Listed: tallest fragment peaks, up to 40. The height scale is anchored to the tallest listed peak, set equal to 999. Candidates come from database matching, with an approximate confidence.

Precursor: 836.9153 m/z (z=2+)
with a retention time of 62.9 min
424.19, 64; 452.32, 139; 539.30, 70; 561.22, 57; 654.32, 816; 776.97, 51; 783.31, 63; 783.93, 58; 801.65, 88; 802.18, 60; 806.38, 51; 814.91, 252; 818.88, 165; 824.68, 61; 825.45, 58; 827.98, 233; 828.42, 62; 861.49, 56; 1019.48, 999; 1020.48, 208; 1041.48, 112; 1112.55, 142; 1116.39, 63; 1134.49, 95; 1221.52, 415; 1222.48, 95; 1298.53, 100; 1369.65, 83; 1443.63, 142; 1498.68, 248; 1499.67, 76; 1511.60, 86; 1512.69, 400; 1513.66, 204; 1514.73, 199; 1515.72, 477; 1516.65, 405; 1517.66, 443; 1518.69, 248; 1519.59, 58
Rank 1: (+304.21)-FSDGTTQAWAER (99%)
Modifications: a TMTpro tag on the N-terminus
Chemical formula: C67[13C]7H110N18[15N]2O24
Monoisotopic mass: 1671.8177 Da
Share of listed intensity explained: 53%
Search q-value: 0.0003
From protein: Formiminoglutamic iminohydrolase (KY5_3256c, A0A291QA06)
Residues: 185-196
Organism: Streptomyces formicae
Identified fragments: y4 (561.22); y7 (861.49); y9 (1019.48); y10 (1134.49); y11 (1221.52); b1 (452.32); b2 (539.30); b3 (654.32); b7 (1041.48); b8 (1112.55); b9 (1298.53); b10 (1369.65); b11 (1498.68); y10-H2O (1116.39); a1 (424.19); p-H2O^2 (827.98); y9 M+1 (1020.48); y11 M+1 (1222.48); b11 M+1 (1499.67)

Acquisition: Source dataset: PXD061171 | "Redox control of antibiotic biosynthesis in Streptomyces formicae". This one is from Streptomyces formicae. The protein sample was treated with trypsin for digestion. MS instrument: Orbitrap Eclipse | fragmentation: CID. MS2 resolution: low (0.5 m/z tolerance).